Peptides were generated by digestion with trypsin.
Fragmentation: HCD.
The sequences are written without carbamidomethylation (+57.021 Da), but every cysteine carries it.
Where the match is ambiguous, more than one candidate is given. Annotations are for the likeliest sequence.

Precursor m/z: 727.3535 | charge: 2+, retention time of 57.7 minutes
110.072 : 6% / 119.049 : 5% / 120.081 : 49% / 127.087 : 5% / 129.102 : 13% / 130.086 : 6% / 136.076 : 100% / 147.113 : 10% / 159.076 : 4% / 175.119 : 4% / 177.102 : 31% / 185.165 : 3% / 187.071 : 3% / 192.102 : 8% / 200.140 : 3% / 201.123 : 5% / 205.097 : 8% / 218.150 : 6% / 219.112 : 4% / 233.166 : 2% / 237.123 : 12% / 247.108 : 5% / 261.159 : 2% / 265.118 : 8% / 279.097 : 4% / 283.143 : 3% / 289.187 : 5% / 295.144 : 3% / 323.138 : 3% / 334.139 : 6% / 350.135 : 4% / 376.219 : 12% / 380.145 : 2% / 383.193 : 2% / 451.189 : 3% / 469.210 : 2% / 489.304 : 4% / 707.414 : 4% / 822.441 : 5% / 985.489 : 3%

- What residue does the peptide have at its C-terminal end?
  K = lysine.

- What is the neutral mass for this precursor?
  The expression (m/z − 1.00728) × 2 evaluates to 1452.692 Da.

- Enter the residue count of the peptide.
  13 amino acid residues.

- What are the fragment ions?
  120.081 (imm. F), 129.102 (y(1)-H2O), 130.086 (y(1)-NH3), 136.076 (imm. Y), 147.113 (y(1)), 159.076 (SA internal), 177.102 (a(2)), 187.071 (DA internal), 200.140 (y(2)-H2O), 201.123 (y(2)-NH3), 205.097 (b(2)), 218.150 (y(2)), 219.112 (AF internal), 233.166 (FL-CO internal), 237.123 (YT-CO internal), 247.108 (YT-H2O internal), 261.159 (FL internal), 265.118 (YT internal), 279.097 (YD internal), 289.187 (y(3)), 334.139 (DAF internal), 350.135 (YDA internal), 376.219 (y(4)), 380.145 (TYD internal), 469.210 (b(4)), 489.304 (y(5)), 707.414 (y(7)), 822.441 (y(8)), 985.489 (y(9))

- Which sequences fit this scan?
  GFYTYDAFLSAAK
Match confidence: 99%

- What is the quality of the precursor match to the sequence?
  The calculated m/z is 727.3535, so the error is -0.1 ppm.

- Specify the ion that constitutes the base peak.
  The m/z 136.076 peak is imm. Y, meaning the immonium ion of tyrosine.

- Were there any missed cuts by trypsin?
  No.

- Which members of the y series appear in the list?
  y1, y2, y3, y4, y5, y7, y8 and y9.